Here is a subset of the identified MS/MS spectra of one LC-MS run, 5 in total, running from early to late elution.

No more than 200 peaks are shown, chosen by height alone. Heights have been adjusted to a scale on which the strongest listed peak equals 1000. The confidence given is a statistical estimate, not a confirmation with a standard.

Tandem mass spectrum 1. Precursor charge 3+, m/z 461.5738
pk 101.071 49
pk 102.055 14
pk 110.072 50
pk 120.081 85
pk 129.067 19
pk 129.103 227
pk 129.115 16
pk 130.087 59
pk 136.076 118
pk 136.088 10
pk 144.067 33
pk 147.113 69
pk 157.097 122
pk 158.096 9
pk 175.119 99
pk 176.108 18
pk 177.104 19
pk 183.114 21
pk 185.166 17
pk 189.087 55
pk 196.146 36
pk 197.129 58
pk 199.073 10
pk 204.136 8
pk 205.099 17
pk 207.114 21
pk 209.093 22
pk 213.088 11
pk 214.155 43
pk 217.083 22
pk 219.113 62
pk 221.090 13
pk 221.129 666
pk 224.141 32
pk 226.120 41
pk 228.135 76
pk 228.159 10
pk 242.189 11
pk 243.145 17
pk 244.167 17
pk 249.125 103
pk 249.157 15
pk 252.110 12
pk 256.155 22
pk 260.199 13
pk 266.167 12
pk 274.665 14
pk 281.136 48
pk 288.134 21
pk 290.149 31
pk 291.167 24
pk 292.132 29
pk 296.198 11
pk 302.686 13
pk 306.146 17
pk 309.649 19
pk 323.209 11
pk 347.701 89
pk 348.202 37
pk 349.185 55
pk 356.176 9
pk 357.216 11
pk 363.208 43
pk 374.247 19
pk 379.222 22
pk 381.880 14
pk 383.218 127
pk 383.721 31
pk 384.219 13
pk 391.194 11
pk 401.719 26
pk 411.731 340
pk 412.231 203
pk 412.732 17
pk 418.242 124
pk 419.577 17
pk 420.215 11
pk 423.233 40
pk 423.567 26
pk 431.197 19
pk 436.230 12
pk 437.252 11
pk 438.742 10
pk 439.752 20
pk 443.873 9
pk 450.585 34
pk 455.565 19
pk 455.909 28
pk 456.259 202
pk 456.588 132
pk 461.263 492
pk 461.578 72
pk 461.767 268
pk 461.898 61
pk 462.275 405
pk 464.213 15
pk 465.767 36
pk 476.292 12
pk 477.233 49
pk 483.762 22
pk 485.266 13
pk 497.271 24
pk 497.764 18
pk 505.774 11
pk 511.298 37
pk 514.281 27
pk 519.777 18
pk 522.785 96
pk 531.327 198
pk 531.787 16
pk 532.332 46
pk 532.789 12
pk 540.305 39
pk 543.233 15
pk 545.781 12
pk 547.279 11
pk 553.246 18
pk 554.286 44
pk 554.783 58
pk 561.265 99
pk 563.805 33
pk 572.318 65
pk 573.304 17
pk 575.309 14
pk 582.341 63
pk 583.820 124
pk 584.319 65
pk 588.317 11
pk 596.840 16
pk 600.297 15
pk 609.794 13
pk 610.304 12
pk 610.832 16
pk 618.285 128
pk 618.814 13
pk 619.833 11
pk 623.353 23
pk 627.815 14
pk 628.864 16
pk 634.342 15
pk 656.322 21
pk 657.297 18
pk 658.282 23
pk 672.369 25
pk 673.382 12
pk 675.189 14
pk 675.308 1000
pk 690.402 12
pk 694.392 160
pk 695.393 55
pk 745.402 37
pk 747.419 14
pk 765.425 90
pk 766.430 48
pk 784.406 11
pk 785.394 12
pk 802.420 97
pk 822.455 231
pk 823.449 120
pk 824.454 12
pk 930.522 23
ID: DTSLRVPHGESGK [high]
Fragment ions:
* 102.055 = Imm-E
* 110.072 = Imm-H
* 129.103 = y1-H2O
* 129.115 = Imm-R
* 130.087 = y1-NH3
* 147.113 = y1
* 189.087 = a2
* 199.073 = b2-H2O
* 204.136 = y2
* 217.083 = b2
* 291.167 = y3
* 356.176 = y7++
* 420.215 = y4
* 423.233 = y12+++
* 423.567 = y12+++ M+1
* 477.233 = y5
* 483.762 = y9++
* 531.787 = y10-NH3++
* 540.305 = y10++
* 573.304 = b5
* 575.309 = y11-NH3++
* 583.820 = y11++
* 584.319 = y11++ M+1
* 609.794 = b12-H2O++
* 634.342 = y12++
* 672.369 = b6
Probable second peptide in the scan: VGAYLKDR (2+, m/z 461.26): b2 157.097, y1 175.119, b3 228.135, y2 290.149, y3 418.242, y4 531.327, y5 694.392, y6 765.425, y7 822.455

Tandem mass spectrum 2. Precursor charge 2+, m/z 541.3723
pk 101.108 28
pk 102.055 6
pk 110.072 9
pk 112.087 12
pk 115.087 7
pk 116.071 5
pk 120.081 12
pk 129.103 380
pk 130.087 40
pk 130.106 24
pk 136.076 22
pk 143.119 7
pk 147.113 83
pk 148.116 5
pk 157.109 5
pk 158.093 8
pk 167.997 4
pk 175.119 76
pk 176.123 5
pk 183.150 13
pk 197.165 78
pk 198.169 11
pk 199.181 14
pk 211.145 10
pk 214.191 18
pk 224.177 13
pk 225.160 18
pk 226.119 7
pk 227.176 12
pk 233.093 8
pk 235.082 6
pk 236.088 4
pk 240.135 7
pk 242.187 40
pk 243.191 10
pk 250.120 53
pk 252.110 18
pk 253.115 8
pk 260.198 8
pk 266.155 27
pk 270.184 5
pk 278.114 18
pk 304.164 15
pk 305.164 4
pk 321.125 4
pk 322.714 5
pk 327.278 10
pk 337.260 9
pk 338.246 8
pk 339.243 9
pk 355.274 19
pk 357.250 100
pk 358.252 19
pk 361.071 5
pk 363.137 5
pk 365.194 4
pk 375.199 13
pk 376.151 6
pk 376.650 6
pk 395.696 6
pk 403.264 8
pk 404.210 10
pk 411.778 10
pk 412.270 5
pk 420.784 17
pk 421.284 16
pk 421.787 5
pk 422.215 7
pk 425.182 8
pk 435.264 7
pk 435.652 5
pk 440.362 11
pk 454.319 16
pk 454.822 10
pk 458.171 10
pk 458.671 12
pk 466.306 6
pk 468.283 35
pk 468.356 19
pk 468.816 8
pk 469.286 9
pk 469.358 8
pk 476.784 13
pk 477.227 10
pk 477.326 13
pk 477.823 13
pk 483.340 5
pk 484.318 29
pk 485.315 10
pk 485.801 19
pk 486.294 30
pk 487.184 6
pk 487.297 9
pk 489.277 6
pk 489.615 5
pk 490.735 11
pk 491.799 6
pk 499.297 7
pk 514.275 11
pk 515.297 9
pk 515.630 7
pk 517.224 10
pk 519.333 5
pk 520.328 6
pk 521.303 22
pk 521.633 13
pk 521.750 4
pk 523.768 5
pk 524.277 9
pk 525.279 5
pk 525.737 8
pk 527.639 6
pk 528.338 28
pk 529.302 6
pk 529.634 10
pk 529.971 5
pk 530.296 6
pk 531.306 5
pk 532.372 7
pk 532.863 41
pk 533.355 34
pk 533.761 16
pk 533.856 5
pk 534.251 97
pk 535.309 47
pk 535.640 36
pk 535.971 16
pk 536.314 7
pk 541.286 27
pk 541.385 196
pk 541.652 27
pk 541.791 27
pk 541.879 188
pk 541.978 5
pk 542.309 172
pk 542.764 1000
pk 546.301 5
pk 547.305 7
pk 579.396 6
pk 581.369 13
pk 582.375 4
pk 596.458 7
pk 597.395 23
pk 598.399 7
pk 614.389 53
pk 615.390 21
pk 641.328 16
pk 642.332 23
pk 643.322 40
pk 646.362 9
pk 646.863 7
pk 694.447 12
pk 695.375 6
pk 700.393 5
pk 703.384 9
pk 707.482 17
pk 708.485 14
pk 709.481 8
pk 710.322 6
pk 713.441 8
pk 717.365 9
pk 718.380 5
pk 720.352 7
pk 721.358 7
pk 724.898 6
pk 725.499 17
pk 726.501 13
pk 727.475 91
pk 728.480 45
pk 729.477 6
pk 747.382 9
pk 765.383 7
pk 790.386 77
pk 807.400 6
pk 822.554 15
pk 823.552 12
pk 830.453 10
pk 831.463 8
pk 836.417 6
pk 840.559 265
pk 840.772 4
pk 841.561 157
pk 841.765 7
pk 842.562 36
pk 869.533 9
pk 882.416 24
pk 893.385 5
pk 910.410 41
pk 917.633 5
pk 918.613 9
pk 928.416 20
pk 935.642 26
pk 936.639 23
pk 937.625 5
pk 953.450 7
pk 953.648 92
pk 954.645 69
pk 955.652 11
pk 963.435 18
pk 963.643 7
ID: KILLKEPIK [very high]
Fragment ions:
* 101.108 = a1
* 102.055 = Imm-E
* 129.103 = y1-H2O
* 130.087 = y1-NH3
* 130.106 = y1-H2O M+1
* 147.113 = y1
* 148.116 = y1 M+1
* 183.150 = int(PI-CO)
* 199.181 = int(IL-CO)
* 211.145 = int(PI)
* 214.191 = a2
* 224.177 = b2-H2O
* 225.160 = b2-NH3
* 227.176 = int(IL)
* 242.187 = b2
* 243.191 = b2 M+1
* 260.198 = y2
* 327.278 = a3
* 337.260 = b3-H2O
* 338.246 = b3-NH3
* 339.243 = y3-H2O
* 355.274 = b3
* 357.250 = y3
* 358.252 = y3 M+1
* 403.264 = b7-NH3++
* 411.778 = b7++
* 412.270 = y7-NH3++
* 420.784 = y7++
* 421.284 = y7++ M+1
* 421.787 = y7++ M+2
* 440.362 = a4
* 468.283 = y4-H2O
* 468.356 = b4
* 468.816 = y8-NH3++
* 469.286 = y4-H2O M+1
* 469.358 = b4 M+1
* 477.326 = y8++
* 484.318 = int(LLKE)
* 486.294 = y4
* 487.297 = y4 M+1
* 532.372 = precursor-H2O++
* 532.863 = precursor-NH3++
* 596.458 = b5
* 614.389 = y5
* 615.390 = y5 M+1
* 707.482 = b6-H2O
* 708.485 = b6-H2O M+1
* 725.499 = b6
* 726.501 = b6 M+1
* 727.475 = y6
* 728.480 = y6 M+1
* 729.477 = y6 M+2
* 822.554 = b7
* 823.552 = b7 M+1
* 840.559 = y7
* 841.561 = y7 M+1
* 842.562 = y7 M+2
* 918.613 = b8-NH3
* 935.642 = b8
* 936.639 = b8 M+1
* 953.648 = y8
* 954.645 = y8 M+1
* 955.652 = y8 M+2

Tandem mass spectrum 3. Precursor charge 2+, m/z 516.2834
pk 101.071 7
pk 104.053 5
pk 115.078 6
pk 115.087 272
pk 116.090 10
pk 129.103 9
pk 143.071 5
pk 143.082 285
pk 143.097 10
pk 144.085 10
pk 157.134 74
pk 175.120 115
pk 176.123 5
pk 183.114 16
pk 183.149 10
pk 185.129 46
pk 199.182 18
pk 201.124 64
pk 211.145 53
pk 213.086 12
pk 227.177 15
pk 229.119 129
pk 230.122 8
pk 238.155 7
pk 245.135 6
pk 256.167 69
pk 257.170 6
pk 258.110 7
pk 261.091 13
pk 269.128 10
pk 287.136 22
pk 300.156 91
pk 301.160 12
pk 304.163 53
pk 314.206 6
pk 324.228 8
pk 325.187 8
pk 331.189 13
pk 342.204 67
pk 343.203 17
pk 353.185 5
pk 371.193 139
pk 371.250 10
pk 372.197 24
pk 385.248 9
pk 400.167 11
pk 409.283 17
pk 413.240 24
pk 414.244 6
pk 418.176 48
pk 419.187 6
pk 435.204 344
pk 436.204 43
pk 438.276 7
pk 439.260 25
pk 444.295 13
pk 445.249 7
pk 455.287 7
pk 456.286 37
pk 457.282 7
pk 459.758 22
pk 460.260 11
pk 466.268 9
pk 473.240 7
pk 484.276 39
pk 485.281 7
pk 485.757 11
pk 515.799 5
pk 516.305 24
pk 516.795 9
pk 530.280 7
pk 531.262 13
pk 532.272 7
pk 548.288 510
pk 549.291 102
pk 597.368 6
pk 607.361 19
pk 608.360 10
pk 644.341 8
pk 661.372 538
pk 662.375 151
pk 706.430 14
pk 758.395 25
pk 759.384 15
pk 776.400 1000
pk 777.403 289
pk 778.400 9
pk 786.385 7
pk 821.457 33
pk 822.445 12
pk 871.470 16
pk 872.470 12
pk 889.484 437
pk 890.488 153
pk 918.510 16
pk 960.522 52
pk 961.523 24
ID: AALDLIMER [very high]
Fragment ions:
* 104.053 = Imm-M
* 115.087 = a2
* 116.090 = a2 M+1
* 143.082 = b2
* 144.085 = b2 M+1
* 157.134 = int(AL-CO)
* 175.120 = y1
* 176.123 = y1 M+1
* 185.129 = int(AL)
* 199.182 = int(LI-CO)
* 201.124 = int(LD-CO)
* 227.177 = int(LI)
* 229.119 = int(LD)
* 230.122 = int(LD) M+1
* 238.155 = b3-H2O
* 245.135 = int(IM)
* 256.167 = b3
* 257.170 = b3 M+1
* 261.091 = int(ME)
* 287.136 = y2-NH3
* 300.156 = int(ALD)
* 301.160 = int(ALD) M+1
* 304.163 = y2
* 331.189 = y5++
* 342.204 = int(LDL)
* 353.185 = b4-H2O
* 371.193 = b4
* 372.197 = b4 M+1
* 413.240 = int(ALDL)
* 414.244 = int(ALDL) M+1
* 418.176 = y3-NH3
* 435.204 = y3
* 436.204 = y3 M+1
* 445.249 = y7++
* 455.287 = int(LDLI)
* 456.286 = a5
* 466.268 = b5-H2O
* 484.276 = b5
* 485.281 = b5 M+1
* 530.280 = y4-H2O
* 531.262 = y4-NH3
* 548.288 = y4
* 549.291 = y4 M+1
* 597.368 = b6
* 644.341 = y5-NH3
* 661.372 = y5
* 662.375 = y5 M+1
* 758.395 = y6-H2O
* 776.400 = y6
* 777.403 = y6 M+1
* 778.400 = y6 M+2
* 871.470 = y7-H2O
* 872.470 = y7-H2O M+1
* 889.484 = y7
* 890.488 = y7 M+1
* 960.522 = y8
* 961.523 = y8 M+1

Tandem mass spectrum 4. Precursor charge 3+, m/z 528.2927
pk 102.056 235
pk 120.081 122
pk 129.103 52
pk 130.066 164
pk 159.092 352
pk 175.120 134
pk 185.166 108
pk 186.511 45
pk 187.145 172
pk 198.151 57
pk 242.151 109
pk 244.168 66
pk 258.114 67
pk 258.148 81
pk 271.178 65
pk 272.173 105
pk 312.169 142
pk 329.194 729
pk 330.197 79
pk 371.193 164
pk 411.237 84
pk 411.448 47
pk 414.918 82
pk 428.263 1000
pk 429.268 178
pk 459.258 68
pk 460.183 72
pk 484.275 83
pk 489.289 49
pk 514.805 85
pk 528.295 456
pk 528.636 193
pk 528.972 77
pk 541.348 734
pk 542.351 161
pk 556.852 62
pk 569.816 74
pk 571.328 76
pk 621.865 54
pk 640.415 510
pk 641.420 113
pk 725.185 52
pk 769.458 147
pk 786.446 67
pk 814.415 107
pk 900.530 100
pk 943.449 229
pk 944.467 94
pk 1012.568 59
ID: LQELSGWEVLVGPR [very high]
Fragment ions:
* 102.056 = Imm-E
* 159.092 = Imm-W
* 175.120 = y1
* 242.151 = b2
* 258.148 = int(LSG)
* 271.178 = y5++
* 272.173 = y2
* 312.169 = y3-NH3
* 329.194 = y3
* 330.197 = y3 M+1
* 371.193 = b3
* 411.237 = y4-NH3
* 428.263 = y4
* 429.268 = y4 M+1
* 460.183 = int(SGWE)
* 484.275 = b4
* 528.295 = precursor+++
* 541.348 = y5
* 542.351 = y5 M+1
* 640.415 = y6
* 641.420 = y6 M+1
* 769.458 = y7
* 814.415 = b7
* 943.449 = b8
* 1012.568 = y9

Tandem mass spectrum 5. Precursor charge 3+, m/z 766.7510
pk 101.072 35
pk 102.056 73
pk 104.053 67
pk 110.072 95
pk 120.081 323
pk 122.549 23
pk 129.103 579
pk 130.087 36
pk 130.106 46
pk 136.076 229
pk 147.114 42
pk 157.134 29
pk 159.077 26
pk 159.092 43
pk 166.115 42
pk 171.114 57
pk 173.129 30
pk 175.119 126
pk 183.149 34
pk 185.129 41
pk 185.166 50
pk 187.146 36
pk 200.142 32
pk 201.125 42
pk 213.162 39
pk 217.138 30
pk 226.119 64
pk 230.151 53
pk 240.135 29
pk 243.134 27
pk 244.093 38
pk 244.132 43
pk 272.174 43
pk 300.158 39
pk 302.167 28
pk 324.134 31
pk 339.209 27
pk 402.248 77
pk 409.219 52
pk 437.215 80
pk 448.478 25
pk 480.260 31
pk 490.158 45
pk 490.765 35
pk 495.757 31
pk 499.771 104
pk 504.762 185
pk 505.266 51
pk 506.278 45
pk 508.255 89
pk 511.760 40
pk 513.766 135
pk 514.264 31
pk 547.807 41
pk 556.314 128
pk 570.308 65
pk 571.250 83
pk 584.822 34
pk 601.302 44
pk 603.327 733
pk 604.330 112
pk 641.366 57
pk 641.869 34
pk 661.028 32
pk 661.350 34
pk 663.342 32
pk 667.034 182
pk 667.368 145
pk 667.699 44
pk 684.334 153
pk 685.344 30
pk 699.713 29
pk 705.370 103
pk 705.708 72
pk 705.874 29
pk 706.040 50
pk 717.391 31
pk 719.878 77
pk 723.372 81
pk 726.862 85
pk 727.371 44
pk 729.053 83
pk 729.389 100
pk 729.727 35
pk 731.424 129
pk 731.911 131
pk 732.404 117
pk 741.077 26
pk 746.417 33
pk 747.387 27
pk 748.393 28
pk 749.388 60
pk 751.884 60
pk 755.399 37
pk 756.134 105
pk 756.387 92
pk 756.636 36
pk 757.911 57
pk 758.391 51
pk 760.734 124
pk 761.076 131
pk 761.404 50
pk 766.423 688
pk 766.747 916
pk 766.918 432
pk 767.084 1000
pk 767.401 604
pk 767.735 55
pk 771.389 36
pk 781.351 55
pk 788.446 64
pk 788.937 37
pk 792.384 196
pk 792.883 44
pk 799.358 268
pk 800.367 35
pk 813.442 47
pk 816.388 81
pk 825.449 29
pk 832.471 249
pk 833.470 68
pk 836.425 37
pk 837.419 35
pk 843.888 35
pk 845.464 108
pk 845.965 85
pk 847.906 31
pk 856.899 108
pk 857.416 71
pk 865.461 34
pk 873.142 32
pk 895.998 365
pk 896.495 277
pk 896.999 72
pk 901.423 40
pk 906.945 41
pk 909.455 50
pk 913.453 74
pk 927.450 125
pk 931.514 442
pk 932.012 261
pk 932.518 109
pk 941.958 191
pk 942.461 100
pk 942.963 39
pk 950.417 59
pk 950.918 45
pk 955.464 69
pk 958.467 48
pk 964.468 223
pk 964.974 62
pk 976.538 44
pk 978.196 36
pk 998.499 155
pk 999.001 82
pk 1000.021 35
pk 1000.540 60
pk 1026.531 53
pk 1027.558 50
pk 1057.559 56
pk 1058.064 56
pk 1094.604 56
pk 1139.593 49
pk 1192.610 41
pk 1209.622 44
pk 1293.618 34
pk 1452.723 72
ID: IADHATNIGEAVIYLVTGERR [very high]
Fragment ions:
* 102.056 = Imm-E
* 110.072 = Imm-H
* 136.076 = Imm-Y
* 157.134 = a2
* 166.115 = y2++
* 175.119 = y1
* 185.129 = b2
* 300.158 = b3
* 324.134 = int(ADH)
* 409.219 = a4
* 437.215 = b4
* 480.260 = a5
* 508.255 = b5
* 511.760 = b10++
* 601.302 = y5-NH3
* 667.034 = y18+++
* 667.368 = y18+++ M+1
* 667.699 = y18+++ M+2
* 705.370 = y19+++
* 705.708 = y19+++ M+1
* 706.040 = y19+++ M+2
* 717.391 = y6
* 729.053 = y20+++
* 729.389 = y20+++ M+1
* 729.727 = y20+++ M+2
* 731.911 = y13++
* 760.734 = precursor-H2O+++
* 766.747 = precursor+++
* 767.084 = precursor+++ M+1
* 788.446 = y14++
* 836.425 = b8
* 845.464 = y15++
* 845.965 = y15++ M+1
* 895.998 = y16++
* 896.495 = y16++ M+1
* 896.999 = y16++ M+2
* 931.514 = y17++
* 932.012 = y17++ M+1
* 932.518 = y17++ M+2
* 976.538 = y8-NH3
* 1057.559 = y19++
* 1058.064 = y19++ M+1
* 1192.610 = b12

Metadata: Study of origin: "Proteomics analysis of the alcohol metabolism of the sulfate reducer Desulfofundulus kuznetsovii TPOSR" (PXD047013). The sample was taken from Desulfofundulus sp. TPOSR. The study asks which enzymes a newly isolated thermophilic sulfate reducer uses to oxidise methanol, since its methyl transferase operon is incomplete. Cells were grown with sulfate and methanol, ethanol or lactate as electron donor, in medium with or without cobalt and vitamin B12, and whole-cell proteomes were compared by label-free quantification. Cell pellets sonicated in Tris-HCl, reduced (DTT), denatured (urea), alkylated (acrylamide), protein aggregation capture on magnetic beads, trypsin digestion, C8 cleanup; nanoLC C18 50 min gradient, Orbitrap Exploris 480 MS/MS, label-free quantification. Protein digestion was performed with trypsin. Measured on Orbitrap Exploris 480 (HCD).